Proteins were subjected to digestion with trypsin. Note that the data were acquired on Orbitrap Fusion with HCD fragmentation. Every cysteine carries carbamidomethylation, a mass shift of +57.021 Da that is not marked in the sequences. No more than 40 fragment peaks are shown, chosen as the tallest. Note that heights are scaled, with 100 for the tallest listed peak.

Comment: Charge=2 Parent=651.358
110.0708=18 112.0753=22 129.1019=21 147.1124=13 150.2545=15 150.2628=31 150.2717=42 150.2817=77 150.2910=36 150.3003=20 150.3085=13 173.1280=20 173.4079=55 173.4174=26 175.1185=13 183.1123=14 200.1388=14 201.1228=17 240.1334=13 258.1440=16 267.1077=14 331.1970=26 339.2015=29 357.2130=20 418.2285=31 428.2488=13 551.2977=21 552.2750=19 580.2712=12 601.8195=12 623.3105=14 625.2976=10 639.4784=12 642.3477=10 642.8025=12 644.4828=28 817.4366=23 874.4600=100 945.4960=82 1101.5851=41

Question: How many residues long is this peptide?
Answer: 14 amino acid residues.

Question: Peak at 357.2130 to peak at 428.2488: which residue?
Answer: The observed gap, 71.0358, agrees with the residue mass of alanine (A), 71.0371.

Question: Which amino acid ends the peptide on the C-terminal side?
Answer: K, that is, lysine.

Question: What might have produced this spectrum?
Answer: {"VTK(+27.99)AGGSAALSPSK": "90%"}

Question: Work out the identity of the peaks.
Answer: 147.1124 (y1+), 331.1970 (y3+), 418.2285 (y4+), 817.4366 (y9+), 874.4600 (y10+), 945.4960 (y11+), 1101.5851 (y12+), 551.2977 (y12++), 601.8195 (y13++), 201.1228 (b2+), 357.2130 (b3+), 428.2488 (b4+), 129.1019 (y1-H2O+), 183.1123 (b2-H2O+), 339.2015 (b3-H2O+), 173.1280 (a2+), 642.3477 (precursor-H2O++), 240.1334 (int TK(+27.99)-H2O), 258.1440 (int TK(+27.99))

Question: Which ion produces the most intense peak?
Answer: The peak at m/z 874.4600 belongs to y10+, i.e. the last 10 residues (GGSAALSPSK), charge 1+.